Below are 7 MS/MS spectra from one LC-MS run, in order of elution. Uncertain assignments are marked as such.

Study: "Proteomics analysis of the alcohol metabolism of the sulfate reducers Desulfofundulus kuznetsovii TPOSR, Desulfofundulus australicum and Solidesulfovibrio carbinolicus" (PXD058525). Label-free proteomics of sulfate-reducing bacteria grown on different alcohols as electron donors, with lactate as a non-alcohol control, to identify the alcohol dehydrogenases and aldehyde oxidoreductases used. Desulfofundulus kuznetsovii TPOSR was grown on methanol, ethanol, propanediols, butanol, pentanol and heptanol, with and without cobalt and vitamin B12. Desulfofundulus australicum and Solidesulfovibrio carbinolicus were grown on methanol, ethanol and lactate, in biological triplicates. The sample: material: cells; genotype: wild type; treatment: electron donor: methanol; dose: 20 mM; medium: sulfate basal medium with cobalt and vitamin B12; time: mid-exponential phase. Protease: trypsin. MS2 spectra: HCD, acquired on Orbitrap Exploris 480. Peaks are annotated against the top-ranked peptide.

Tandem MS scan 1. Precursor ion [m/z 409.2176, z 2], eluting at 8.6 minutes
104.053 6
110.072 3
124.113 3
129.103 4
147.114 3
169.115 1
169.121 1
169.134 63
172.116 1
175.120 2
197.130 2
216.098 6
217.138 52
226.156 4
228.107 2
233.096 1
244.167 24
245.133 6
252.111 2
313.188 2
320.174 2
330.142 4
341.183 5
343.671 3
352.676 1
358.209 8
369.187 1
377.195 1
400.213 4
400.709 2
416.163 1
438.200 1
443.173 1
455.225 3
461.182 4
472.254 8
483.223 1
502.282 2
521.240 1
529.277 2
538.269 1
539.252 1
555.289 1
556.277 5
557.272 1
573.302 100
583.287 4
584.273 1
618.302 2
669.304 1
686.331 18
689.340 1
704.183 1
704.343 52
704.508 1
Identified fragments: 147.114 = y1 +K, 244.167 = y2 +P, 358.209 = y3 +N, 472.254 = y4 +N, 573.302 = y5 +T, 704.343 = y6 +M, 352.676 = y6 2+, 245.133 = b2 +LM, 129.103 = y1-H2O, 226.156 = y2-H2O, 341.183 = y3-NH3, 455.225 = y4-NH3, 555.289 = y5-H2O, 556.277 = y5-NH3, 686.331 = y6-H2O, 343.671 = y6-H2O 2+, 217.138 = a2, 400.213 = precursor-H2O 2+, 400.709 = precursor-NH3 2+, 216.098 = int. TN, 233.096 = int. MT, 330.142 = int. TNN, 461.182 = int. MTNN, 104.053 = immonium M
Matches:
1. LMTNNPK, 99%

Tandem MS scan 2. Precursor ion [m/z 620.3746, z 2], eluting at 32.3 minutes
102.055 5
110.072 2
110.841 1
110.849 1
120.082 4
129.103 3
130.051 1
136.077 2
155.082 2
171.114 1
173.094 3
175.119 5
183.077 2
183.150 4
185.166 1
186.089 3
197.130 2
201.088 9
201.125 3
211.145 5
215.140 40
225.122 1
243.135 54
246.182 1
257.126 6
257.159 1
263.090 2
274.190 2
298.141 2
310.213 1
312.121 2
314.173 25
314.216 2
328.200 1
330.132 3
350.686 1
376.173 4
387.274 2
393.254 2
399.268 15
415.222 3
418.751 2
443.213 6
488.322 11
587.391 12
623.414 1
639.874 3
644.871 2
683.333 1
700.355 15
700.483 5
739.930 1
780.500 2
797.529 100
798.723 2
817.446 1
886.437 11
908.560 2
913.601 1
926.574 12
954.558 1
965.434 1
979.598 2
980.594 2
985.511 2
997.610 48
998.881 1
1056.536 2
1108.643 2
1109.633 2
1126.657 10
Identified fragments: 175.119 = y1 +R, 274.190 = y2 +V, 387.274 = y3 +L, 488.322 = y4 +T, 587.391 = y5 +V, 797.529 = y7 +PL, 399.268 = y7 2+, 926.574 = y8 +E, 997.610 = y9 +A, 1126.657 = y10 +E, 243.135 = b2 +IE, 314.173 = b3 +A, 443.213 = b4 +E, 257.159 = y2-NH3, 780.500 = y7-NH3, 908.560 = y8-H2O, 979.598 = y9-H2O, 1108.643 = y10-H2O, 1109.633 = y10-NH3, 225.122 = b2-H2O, 215.140 = a2, 415.222 = a4, 173.094 = int. EA-CO, 183.077 = int. EA-H2O, 183.150 = int. PL-CO, 201.088 = int. EA, 201.125 = int. VT, 211.145 = int. PL, 298.141 = int. AEP, 310.213 = int. PLV, 312.121 = int. EAE-H2O, 330.132 = int. EAE, 623.414 = int. PLVTLV, 102.055 = immonium E
Matches:
1. IEAEPLVTLVR, 99%
Probably mixed in: ANAVWPWGQGR [z=2] - 186.089 = b2, 257.126 = b3, 700.355 = y6, 886.437 = y7, 985.511 = y8

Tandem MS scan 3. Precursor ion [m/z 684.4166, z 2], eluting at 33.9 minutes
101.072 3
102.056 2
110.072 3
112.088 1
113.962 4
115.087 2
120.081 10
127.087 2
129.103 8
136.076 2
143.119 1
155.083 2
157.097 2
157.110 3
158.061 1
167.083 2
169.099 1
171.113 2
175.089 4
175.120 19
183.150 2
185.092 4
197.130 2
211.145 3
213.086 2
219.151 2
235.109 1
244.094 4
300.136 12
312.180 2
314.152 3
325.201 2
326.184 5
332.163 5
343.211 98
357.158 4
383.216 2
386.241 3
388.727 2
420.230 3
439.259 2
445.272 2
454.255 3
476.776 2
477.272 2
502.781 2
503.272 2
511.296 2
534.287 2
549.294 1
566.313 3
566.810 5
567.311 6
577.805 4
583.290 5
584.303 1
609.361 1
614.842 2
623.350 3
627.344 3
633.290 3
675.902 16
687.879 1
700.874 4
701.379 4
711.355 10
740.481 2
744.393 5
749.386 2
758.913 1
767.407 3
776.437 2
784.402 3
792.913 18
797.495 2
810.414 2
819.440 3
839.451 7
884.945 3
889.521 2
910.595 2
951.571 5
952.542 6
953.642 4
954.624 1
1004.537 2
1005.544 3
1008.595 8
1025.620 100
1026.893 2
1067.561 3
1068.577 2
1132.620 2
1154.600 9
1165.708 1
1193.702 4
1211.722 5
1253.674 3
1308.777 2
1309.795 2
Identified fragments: 175.120 = y1 +R, 343.211 = y3 +PA, 951.571 = y9, 1211.722 = y11 +FL, 740.481 = b6, 797.495 = b7 +G, 910.595 = b8 +I, 1025.620 = b9 +D, 1193.702 = b11 +PA, 157.110 = y1-H2O, 325.201 = y3-H2O, 326.184 = y3-NH3, 1008.595 = b9-NH3, 1165.708 = a11, 675.902 = precursor-NH3 2+, 143.119 = int. LG-CO, 169.099 = int. PA, 171.113 = int. LG, 183.150 = int. LP-CO, 185.092 = int. DP-CO, 211.145 = int. LP, 213.086 = int. DP, 609.361 = int. PILGID, 112.088 = immonium R-NH3, 120.081 = immonium F
Matches:
1. RFLPILGIDPAR, 99%

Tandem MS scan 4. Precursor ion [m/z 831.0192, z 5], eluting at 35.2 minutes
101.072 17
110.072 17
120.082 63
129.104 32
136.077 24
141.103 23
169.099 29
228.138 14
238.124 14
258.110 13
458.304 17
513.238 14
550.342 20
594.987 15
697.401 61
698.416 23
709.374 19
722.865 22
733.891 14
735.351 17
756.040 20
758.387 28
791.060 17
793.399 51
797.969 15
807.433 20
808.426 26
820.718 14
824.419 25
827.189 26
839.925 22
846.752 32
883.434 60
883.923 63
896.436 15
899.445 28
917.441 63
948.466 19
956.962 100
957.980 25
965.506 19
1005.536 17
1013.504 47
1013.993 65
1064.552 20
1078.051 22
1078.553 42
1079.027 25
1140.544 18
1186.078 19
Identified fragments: 458.304 = y4, 722.865 = y13 2+, 758.387 = y14 2+ +A, 839.925 = y15 2+ +Y, 883.434 = y16 2+ +S, 956.962 = y17 2+ +F, 1013.504 = y18 2+ +L, 1078.051 = y19 2+ +E, 846.752 = y23 3+, 169.099 = b2 +AP, 917.441 = b10, 733.891 = b16 2+, 807.433 = b17 2+ +F, 129.104 = y1-H2O, 948.466 = y17-NH3 2+, 899.445 = b10-H2O, 141.103 = a2, 228.138 = int. GAV, 513.238 = int. PASQE, 550.342 = int. PPKGAV, 101.072 = immonium Q, 110.072 = immonium H, 120.082 = immonium F, 136.077 = immonium Y, 1078.553 = y19 2+ iso1
Matches:
1. APVFGSDATAPPKGAVFPASQELFSYAYGKEGEDHAPTLK, 90%

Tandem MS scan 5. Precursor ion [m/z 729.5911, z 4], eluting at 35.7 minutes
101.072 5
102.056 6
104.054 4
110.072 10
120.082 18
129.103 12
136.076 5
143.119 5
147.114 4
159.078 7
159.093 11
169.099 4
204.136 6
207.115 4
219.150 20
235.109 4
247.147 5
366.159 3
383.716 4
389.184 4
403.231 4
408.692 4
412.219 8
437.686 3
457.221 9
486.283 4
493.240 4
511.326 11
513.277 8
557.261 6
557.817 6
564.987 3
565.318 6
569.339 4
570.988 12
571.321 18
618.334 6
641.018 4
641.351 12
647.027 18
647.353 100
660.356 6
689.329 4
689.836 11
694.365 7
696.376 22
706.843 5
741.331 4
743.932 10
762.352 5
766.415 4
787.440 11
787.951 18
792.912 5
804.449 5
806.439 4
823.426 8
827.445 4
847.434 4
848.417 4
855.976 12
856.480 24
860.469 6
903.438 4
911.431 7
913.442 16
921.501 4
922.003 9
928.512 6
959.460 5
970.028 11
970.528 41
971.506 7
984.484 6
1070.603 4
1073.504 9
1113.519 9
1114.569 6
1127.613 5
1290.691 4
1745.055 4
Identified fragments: 408.692 = y6 2+, 913.442 = y7 +P, 457.221 = y7 2+, 984.484 = y8 +A, 1113.519 = y9 +E, 557.261 = y9 2+, 706.843 = y11 2+ +WI, 159.078 = b2 +TG, 762.352 = y12-NH3 2+, 101.072 = immonium Q, 102.056 = immonium E, 104.054 = immonium M, 110.072 = immonium H, 120.082 = immonium F, 159.093 = immonium W
Matches:
1. TGTNQM(ox)HLAEFEQWIEAPHDNFQR, 60%

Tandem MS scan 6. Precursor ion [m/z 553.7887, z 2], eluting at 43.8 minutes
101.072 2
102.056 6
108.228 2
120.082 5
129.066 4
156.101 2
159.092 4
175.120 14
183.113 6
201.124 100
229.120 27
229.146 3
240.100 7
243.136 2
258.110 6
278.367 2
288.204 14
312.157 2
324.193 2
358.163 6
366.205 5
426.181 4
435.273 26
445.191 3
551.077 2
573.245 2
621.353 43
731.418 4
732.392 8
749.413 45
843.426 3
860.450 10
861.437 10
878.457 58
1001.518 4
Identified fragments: 175.120 = y1 +R, 288.204 = y2 +L, 435.273 = y3 +F, 621.353 = y4 +W, 749.413 = y5 +Q, 878.457 = y6 +E, 229.120 = b2 +DL, 358.163 = b3 +E, 732.392 = y5-NH3, 860.450 = y6-H2O, 861.437 = y6-NH3, 201.124 = a2, 240.100 = int. EQ-H2O, 243.136 = int. LE, 258.110 = int. EQ, 101.072 = immonium Q, 102.056 = immonium E, 120.082 = immonium F, 159.092 = immonium W
Matches:
1. DLEQWFLR, 99%

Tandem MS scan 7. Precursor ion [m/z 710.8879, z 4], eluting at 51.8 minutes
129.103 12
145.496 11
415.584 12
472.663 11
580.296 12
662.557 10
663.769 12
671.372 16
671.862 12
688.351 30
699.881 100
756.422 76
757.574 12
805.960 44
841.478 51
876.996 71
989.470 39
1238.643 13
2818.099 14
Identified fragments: 671.372 = y11 2+, 699.881 = y12 2+ +G, 756.422 = y13 2+ +I, 805.960 = y14 2+ +V, 841.478 = y15 2+ +A, 876.996 = y16 2+ +A, 688.351 = b8, 989.470 = b11 +VSD, 580.296 = b13 2+ +VA
Matches:
1. KATAGAGMVSDVAAVIGNVNQLAEELRR, 90%